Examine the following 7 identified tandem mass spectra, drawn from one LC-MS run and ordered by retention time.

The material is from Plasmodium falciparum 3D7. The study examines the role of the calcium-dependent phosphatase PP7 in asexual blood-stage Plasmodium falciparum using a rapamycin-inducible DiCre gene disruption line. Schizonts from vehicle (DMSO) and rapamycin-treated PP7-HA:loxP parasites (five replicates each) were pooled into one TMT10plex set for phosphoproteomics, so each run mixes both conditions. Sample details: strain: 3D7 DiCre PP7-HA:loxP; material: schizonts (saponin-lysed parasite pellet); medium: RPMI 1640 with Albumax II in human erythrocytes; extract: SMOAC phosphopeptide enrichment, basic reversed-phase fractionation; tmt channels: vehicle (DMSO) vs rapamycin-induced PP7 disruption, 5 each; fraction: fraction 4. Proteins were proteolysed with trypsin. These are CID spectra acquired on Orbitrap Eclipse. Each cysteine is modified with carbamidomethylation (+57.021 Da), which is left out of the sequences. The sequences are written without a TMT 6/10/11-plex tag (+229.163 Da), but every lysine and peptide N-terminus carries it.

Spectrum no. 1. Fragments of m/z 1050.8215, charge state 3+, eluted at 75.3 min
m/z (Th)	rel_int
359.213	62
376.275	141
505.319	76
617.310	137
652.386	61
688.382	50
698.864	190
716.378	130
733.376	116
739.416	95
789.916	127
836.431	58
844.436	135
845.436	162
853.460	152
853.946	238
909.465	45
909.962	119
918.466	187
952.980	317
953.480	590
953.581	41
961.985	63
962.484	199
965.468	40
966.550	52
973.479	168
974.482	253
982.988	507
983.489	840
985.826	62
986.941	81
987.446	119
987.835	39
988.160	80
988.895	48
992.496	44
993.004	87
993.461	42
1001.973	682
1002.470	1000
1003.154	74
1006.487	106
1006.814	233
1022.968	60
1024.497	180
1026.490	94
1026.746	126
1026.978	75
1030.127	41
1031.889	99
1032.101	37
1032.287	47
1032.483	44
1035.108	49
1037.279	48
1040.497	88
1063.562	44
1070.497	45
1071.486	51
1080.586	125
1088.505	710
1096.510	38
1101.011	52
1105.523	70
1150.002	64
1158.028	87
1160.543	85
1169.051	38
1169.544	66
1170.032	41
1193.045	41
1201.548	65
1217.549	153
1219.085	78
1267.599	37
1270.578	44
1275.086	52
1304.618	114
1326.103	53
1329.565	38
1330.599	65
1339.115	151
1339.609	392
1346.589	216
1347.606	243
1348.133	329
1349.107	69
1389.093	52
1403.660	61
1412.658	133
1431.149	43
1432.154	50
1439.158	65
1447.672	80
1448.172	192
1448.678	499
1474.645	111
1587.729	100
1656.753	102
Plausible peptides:
#1 ESGNVQEDEEQLS[+79.9663]CRNINSFEK: 99%
Formula: C121[13C]8H207N34[15N]2O51PS | Precursor error: +1.5 ppm | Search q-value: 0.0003 | Organism: Plasmodium falciparum | Stretches of unproven order: S2-N4, C14-R15
Labelled peaks: y1 = 376.28 | y2 = 505.32 | y3 = 652.39 | y4 = 739.42 | y5 = 853.46 | y6 = 966.55 | y7 = 1080.59 | y9 2+ = 698.86 | b1 = 359.21 | b4 = 617.31 | b5 = 716.38 | b6 = 844.44 | b7 = 973.48 | b8 = 1088.51 | b9 = 1217.55 | b10 = 1346.59 | b11 = 1474.65 | b12 = 1587.73 | y5-NH3 = 836.43 | y7-NH3 = 1063.56 | y10-H3PO4 2+ = 733.38 | y11-H3PO4 2+ = 789.92 | y12-H3PO4 2+ = 853.95 | y13-H3PO4 2+ = 918.47 | y14-H3PO4 2+ = 982.99 | y14-H2O 2+ = 1022.97 | y15-H3PO4 2+ = 1040.50 | y17-H3PO4 2+ = 1169.05 | b8-H2O = 1070.50 | b8-NH3 = 1071.49 | b10-NH3 = 1329.57 | b13-H3PO4 = 1656.75 | b15-H3PO4 2+ = 986.94 | b21-H3PO4 2+ = 1339.12 | a5 = 688.38 | y14-H3PO4 2+ isotope = 983.49 | b15-H3PO4 2+ isotope = 987.45 | y17-H3PO4 2+ isotope = 1169.54 | b21-H3PO4 2+ isotope = 1339.61

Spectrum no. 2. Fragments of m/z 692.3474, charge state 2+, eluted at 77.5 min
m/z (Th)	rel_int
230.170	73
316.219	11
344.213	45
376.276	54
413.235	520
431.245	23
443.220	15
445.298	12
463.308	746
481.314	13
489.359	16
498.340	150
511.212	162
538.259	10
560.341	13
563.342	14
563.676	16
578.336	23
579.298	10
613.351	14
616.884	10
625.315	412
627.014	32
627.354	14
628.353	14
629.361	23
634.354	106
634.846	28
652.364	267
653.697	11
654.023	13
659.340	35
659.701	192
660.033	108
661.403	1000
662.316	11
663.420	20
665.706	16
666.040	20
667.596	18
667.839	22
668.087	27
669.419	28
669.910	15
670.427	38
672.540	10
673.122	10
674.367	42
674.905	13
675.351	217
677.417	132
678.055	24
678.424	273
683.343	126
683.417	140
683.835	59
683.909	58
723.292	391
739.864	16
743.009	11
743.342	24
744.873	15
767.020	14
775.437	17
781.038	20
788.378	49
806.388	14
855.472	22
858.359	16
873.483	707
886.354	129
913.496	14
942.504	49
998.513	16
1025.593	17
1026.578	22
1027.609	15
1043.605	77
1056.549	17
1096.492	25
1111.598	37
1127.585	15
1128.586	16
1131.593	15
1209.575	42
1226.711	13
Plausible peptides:
#1 NS[+79.9663]PDYPILR: 99%
Formula: C56[13C]4H96N14[15N]O20P | Precursor error: +0.3 ppm | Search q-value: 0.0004 | Organism: Plasmodium falciparum | Stretches of unproven order: P3-D4, P6-I7
Labelled peaks: y4 = 498.34 | y5 = 661.40 | y7 = 873.48 | b1 = 344.21 | b2 = 511.21 | b4 = 723.29 | b5 = 886.35 | b7 = 1096.49 | b8 = 1209.58 | y4-NH3 = 481.31 | y7-H2O = 855.47 | y8-H3PO4 = 942.50 | b2-H3PO4 = 413.24 | b4-H3PO4 = 625.32 | b5-H3PO4 = 788.38 | b7-H3PO4 = 998.51 | b8-H3PO4 = 1111.60 | a1 = 316.22 | a5 = 858.36 | prec-H2O 2+ = 683.34 | prec-NH3 2+ = 683.84 | intact tag = 230.17

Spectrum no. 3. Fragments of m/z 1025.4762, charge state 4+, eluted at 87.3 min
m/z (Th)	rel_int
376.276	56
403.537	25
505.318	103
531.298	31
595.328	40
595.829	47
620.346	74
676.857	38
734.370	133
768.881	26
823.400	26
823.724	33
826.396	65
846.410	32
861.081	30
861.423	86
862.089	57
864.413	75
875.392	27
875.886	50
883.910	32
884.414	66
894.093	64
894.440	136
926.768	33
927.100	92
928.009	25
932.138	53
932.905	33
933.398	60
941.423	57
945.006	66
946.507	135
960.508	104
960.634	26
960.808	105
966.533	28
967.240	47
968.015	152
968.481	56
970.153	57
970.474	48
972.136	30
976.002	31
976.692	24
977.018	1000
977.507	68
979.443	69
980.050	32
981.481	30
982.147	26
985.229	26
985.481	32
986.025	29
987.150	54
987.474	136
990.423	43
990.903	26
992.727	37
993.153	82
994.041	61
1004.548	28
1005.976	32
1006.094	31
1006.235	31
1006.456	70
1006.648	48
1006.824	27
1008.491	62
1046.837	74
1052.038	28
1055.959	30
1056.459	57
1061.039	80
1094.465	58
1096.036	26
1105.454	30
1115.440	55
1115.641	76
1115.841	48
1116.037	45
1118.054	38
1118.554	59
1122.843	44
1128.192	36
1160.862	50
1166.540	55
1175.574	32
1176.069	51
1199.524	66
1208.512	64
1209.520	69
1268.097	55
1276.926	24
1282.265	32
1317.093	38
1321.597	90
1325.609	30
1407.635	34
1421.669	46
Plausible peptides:
#1 KESEEQYDS[+79.9663]DDDNDKLVLNDDEDDEK: 99%
Formula: C156[13C]16H269N36[15N]4O72P | Precursor error: -0.4 ppm | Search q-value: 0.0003 | Organism: Plasmodium falciparum | Stretches of unproven order: K1-E4, S9-D10, N13-V17, E22-D23
Labelled peaks: y1 = 376.28 | y2 = 505.32 | y3 = 620.35 | y5 = 864.41 | y6 = 979.44 | y7 = 1094.47 | y8 = 1208.51 | y9 = 1321.60 | y15 2+ = 1118.05 | y16 2+ = 1175.57 | y22 3+ = 1056.46 | b5 2+ = 531.30 | b6 2+ = 595.33 | b7 2+ = 676.86 | b8 2+ = 734.37 | b10 2+ = 875.39 | b11 2+ = 932.91 | b12 2+ = 990.42 | b17 3+ = 926.77 | y5-H2O = 846.41 | y14-NH3 2+ = 1052.04 | b9-H3PO4 2+ = 768.88 | b10-H3PO4 2+ = 826.40 | b11-H3PO4 2+ = 883.91 | b12-H3PO4 2+ = 941.42 | b14-H3PO4 2+ = 1055.96 | b6 2+ isotope = 595.83 | b10 2+ isotope = 875.89 | b11-H3PO4 2+ isotope = 884.41 | b17 3+ isotope = 927.10 | b11 2+ isotope = 933.40 | y15 2+ isotope = 1118.55 | y16 2+ isotope = 1176.07 | y8 isotope = 1209.52

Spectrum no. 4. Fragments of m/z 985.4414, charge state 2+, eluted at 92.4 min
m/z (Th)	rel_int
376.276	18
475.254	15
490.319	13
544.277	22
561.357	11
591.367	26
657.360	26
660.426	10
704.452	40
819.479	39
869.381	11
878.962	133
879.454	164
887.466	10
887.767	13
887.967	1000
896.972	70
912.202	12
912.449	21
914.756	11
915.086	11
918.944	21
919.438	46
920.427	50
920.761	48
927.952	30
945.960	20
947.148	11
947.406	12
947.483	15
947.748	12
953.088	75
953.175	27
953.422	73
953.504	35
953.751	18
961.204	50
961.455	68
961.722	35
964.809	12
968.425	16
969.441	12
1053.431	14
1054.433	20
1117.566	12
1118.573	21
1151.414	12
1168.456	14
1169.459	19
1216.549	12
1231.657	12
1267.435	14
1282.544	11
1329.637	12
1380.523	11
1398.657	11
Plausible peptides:
#1 MNS[+79.9663]INS[+79.9663]DDITNK: 90%
Formula: C69[13C]8H132N18[15N]2O33P2S | Precursor error: +0.6 ppm | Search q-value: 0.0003 | Organism: Plasmodium falciparum | Stretches of unproven order: M1-N2, S3-N5, S6-D7
Labelled peaks: y1 = 376.28 | y2 = 490.32 | y3 = 591.37 | y4 = 704.45 | y5 = 819.48 | b2 = 475.25 | b5 = 869.38 | b7 = 1151.41 | y8-H3PO4 = 1117.57 | b3-H3PO4 = 544.28 | b4-H3PO4 = 657.36 | b7-H3PO4 = 1053.43 | b8-H3PO4 = 1168.46 | b8-H3PO4 isotope = 1169.46

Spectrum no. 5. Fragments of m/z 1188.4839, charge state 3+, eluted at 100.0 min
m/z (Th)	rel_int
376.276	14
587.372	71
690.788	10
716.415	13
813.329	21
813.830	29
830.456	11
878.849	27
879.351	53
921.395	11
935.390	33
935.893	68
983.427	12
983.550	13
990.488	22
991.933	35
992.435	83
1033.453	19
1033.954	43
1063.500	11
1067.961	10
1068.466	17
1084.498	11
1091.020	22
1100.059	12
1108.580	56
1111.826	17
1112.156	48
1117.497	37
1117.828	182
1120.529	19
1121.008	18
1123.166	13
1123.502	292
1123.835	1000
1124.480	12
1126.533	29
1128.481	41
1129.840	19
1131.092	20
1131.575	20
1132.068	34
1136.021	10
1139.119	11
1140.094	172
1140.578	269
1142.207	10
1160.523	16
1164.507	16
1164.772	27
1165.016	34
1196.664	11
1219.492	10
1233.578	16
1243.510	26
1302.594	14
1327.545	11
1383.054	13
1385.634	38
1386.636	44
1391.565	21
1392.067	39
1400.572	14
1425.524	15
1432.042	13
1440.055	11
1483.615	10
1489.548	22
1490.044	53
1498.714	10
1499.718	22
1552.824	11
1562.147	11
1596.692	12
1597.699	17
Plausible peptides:
#1 DNNNYYDDHMNMILT[+79.9663]S[+79.9663]NECNEPNK: 90%
Formula: C135[13C]8H219N37[15N]2O57P2S3 | Precursor error: +0.4 ppm | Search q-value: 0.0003 | Organism: Plasmodium falciparum | Stretches of unproven order: D1-D7, M10-N11, N17-E18, P22-N23
Labelled peaks: y1 = 376.28 | y3 = 587.37 | y4 = 716.42 | y5 = 830.46 | y6 = 990.49 | y8 = 1233.58 | y9 = 1400.57 | b7 = 1128.48 | b8 = 1243.51 | b9 2+ = 690.79 | b11 2+ = 813.33 | b12 2+ = 878.85 | b13 2+ = 935.39 | b14 2+ = 991.93 | y9-H3PO4 = 1302.59 | y10-H3PO4 = 1483.62 | y11-H3PO4 = 1596.69 | b14-NH3 2+ = 983.43 | b15-H3PO4 2+ = 1033.45 | b21-H3PO4 2+ = 1440.06 | b11 2+ isotope = 813.83 | b12 2+ isotope = 879.35 | b13 2+ isotope = 935.89 | b15-H3PO4 2+ isotope = 1033.95 | y11-H3PO4 isotope = 1597.70

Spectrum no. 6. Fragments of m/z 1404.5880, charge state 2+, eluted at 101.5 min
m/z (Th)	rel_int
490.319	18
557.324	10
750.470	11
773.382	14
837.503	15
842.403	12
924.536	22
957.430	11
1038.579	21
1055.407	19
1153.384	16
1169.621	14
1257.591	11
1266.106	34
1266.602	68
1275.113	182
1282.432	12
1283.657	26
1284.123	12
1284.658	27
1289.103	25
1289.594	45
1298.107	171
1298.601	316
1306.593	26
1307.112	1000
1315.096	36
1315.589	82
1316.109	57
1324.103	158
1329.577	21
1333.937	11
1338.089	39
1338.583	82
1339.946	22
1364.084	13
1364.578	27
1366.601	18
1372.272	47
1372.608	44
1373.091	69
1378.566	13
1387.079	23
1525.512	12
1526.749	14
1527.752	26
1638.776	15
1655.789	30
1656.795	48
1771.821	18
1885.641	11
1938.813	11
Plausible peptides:
#1 NVNM[+15.9949]S[+79.9663]S[+79.9663]DENENMNSSFINK: 90%
Formula: C102[13C]8H178N28[15N]2O47P2S2 | Precursor error: +1.0 ppm | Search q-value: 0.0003 | Organism: Plasmodium falciparum | Stretches of unproven order: N1-N3, M4-D7, N9-E10, F16-I17, N18-K19
Labelled peaks: y2 = 490.32 | y4 = 750.47 | y5 = 837.50 | y6 = 924.54 | y7 = 1038.58 | y8 = 1169.62 | y9 = 1283.66 | y11 = 1526.75 | y12 = 1655.79 | b3 = 557.32 | b7 = 1153.38 | b8 = 1282.43 | b10 = 1525.51 | y12-NH3 = 1638.78 | b5-H3PO4 = 773.38 | b7-H3PO4 = 1055.41 | y9 isotope = 1284.66 | y11 isotope = 1527.75 | y12 isotope = 1656.80

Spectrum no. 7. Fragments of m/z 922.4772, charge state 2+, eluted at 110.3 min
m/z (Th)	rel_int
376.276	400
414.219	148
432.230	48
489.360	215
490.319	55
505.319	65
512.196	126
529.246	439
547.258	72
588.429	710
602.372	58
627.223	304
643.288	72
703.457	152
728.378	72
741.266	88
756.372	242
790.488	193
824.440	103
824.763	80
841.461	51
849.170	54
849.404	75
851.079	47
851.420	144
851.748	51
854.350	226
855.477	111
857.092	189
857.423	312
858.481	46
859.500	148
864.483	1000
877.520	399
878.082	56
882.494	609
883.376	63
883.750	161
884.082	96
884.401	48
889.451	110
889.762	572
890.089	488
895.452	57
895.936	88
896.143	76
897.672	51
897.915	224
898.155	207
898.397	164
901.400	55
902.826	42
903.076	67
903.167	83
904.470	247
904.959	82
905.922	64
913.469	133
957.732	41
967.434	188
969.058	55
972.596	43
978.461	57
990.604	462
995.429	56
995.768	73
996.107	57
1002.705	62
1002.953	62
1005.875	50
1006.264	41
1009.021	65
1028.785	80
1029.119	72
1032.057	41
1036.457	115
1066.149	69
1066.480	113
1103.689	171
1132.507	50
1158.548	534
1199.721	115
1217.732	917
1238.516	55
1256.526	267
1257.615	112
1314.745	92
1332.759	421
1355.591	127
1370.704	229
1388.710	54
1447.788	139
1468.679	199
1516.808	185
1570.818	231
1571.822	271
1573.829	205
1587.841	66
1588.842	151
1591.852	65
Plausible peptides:
#1 S[+79.9663]DDNILSSDVLK: 99%
Formula: C70[13C]8H133N16[15N]2O30P | Precursor error: +0.9 ppm | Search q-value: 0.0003 | Organism: Plasmodium falciparum | Stretches of unproven order: none
Labelled peaks: y1 = 376.28 | y2 = 489.36 | y3 = 588.43 | y4 = 703.46 | y5 = 790.49 | y6 = 877.52 | y7 = 990.60 | y8 = 1103.69 | y9 = 1217.73 | y10 = 1332.76 | y11 = 1447.79 | b2 = 512.20 | b3 = 627.22 | b4 = 741.27 | b5 = 854.35 | b6 = 967.43 | b9 = 1256.53 | b10 = 1355.59 | b11 = 1468.68 | y7-H2O = 972.60 | y9-H2O = 1199.72 | y10-H2O = 1314.75 | b2-H3PO4 = 414.22 | b3-H3PO4 = 529.25 | b4-H3PO4 = 643.29 | b5-H3PO4 = 756.37 | b7-H2O = 1036.46 | b9-H3PO4 = 1158.55 | b9-H2O = 1238.52 | b10-H3PO4 = 1257.62 | b11-H3PO4 = 1370.70 | prec-H2O 2+ = 913.47